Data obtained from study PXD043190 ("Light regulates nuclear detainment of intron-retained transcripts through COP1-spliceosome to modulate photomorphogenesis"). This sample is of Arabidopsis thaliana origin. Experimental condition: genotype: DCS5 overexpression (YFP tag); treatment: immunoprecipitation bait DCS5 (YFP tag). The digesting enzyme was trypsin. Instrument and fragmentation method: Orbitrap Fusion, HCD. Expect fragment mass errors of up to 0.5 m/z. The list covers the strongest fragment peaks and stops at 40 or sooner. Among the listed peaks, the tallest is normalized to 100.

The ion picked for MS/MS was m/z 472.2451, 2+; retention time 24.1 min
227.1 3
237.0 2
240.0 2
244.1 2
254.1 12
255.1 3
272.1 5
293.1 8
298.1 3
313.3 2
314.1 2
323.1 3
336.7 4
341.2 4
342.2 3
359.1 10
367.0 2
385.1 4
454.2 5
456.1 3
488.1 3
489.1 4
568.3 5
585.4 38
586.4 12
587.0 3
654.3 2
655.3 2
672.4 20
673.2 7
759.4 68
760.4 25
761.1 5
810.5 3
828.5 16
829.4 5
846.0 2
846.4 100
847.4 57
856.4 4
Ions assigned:
- 244.1: a3
- 254.1: b3-H2O
- 272.1: b3
- 336.7: y6^2+
- 359.1: b4
- 568.3: y5-NH3
- 585.4: y5
- 586.4: y5 M+1
- 654.3: y6-H2O
- 655.3: y6-NH3
- 672.4: y6
- 673.2: y6 M+1
- 759.4: y7
- 760.4: y7 M+1
- 828.5: y8-H2O
- 846.4: y8
- 847.4: y8 M+1
Peptide: PSSSPEAIR, 0.99
Molecular formula: C39H66N12O15 | Monoisotopic mass: 942.4771 Da | Precursor neutral mass: 942.476 Da | Peptide ends: one end was not made by the enzyme | Residues the ladder does not order: P5-R9